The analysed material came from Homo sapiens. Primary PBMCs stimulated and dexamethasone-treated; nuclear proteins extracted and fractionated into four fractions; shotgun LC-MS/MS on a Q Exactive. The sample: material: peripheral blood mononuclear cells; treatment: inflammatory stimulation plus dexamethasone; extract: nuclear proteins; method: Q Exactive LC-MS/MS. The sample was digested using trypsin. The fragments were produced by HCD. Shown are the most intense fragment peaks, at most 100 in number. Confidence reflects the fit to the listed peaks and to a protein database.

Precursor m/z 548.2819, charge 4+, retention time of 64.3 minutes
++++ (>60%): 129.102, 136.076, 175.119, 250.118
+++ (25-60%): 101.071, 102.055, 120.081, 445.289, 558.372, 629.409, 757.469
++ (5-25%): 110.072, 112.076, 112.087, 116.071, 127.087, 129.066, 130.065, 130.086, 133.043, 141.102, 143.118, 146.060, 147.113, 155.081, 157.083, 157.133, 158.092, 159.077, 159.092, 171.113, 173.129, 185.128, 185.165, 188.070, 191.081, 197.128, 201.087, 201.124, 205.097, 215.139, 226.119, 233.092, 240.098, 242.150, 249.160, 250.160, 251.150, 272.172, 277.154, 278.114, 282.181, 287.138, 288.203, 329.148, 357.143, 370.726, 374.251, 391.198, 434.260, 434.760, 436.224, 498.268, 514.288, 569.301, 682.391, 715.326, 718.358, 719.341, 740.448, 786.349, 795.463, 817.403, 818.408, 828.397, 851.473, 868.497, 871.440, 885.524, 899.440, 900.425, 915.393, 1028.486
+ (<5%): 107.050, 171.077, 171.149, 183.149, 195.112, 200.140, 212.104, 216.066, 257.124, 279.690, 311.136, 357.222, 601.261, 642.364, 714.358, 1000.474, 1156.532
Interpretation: NYLWREENAEQQALAAKR (prob. 0.99)
Formula: C95H148N30O30
Precursor mass error: +0.3 ppm
Source protein: Structural maintenance of chromosomes protein 3 (SMC3, Q9UQE7)
Position in protein: 470-487
Precursor neutral mass: 2189.098 Da
What each peak is: 101.071 [imm. Q] | 102.055 [imm. E] | 112.087 [imm. R-NH3] | 136.076 [imm. Y] | 157.133 [int(AL-CO)] | 158.092 [y1-NH3] | 159.092 [imm. W] | 175.119 [y1] | 185.128 [int(AL)] | 200.140 [int(AK)] | 201.087 [int(AE)] | 249.160 [int(YL-CO)] | 250.118 [a2] | 257.124 [int(QQ)] | 277.154 [int(YL)] | 278.114 [b2] | 279.690 [y5^2] | 311.136 [int(AEQ-H2O)] | 329.148 [int(AEQ)] | 357.222 [y3-NH3] | 370.726 [y7-NH3^2] | 374.251 [y3] | 391.198 [b3] | 445.289 [y4] | 558.372 [y5] | 629.409 [y6] | 740.448 [y7-NH3] | 757.469 [y7] | 868.497 [y8-NH3] | 885.524 [y8] | 900.425 [b15-NH3^2]